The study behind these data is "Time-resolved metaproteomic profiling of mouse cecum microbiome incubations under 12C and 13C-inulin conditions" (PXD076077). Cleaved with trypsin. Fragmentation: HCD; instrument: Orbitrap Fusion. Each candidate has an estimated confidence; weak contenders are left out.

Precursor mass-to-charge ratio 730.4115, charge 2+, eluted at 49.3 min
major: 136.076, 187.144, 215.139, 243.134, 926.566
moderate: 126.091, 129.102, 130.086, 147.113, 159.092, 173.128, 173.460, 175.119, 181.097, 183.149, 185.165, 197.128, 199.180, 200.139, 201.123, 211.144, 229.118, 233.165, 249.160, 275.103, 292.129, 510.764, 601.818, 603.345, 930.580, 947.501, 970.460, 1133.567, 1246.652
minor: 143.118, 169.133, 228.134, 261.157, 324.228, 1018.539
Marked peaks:
147.11  y1
261.16  y2
603.35  y6
926.57  y9
243.13  b2
129.10  y1-H2O
130.09  y1-NH3
215.14  a2
324.23  int PLI
136.08  Y immonium
Interpretation: IEYQPLILTAGNK
Chance of being right: 0.90
Modified residues: none; Formula: C67H110N16O20; Monoisotopic mass: 1458.8082 Da; Error: +0.1 ppm; Matched intensity: 43%; Bond coverage: 5 of 12; Measured neutral mass: 1458.808 Da